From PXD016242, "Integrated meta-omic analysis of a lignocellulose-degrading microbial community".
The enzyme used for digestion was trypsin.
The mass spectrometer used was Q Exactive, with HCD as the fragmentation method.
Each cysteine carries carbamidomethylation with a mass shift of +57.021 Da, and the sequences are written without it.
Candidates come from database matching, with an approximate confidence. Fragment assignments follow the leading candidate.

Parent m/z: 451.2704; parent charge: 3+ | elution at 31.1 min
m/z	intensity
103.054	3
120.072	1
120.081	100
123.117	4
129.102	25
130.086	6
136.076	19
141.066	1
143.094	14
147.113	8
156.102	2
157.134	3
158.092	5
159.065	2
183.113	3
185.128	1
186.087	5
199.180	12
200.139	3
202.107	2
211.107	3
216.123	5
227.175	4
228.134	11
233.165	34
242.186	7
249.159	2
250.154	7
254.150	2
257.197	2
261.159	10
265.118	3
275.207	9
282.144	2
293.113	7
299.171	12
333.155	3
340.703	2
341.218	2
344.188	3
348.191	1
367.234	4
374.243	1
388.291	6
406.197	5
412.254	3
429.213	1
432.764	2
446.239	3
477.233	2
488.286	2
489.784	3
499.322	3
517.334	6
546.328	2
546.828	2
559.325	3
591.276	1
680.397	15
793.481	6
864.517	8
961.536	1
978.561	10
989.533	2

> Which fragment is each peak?
147.113,y1
275.207,y2
388.291,y3
517.334,y4
680.397,y5
340.703,y5++
793.481,y6
864.517,y7
432.764,y7++
978.561,y8
489.784,y8++
546.328,y9++
261.159,b2
374.243,b3
488.286,b4
559.325,b5
129.102,y1-H2O
130.086,y1-NH3
257.197,y2-H2O
499.322,y4-H2O
961.536,y8-NH3
233.165,a2
157.134,int. AL-CO
158.092,int. NA-CO
185.128,int. AL
186.087,int. NA
199.180,int. LI-CO
200.139,int. IN-CO
227.175,int. LI
228.134,int. IN
242.186,int. LK
265.118,int. YE-CO
293.113,int. YE
299.171,int. INA
341.218,int. LIN
348.191,int. ALY
406.197,int. LYE
412.254,int. LINA
477.233,int. ALYE
120.081,F immonium
136.076,Y immonium
546.828,y9++ isotope

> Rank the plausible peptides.
FLINALYELKK, probability 0.99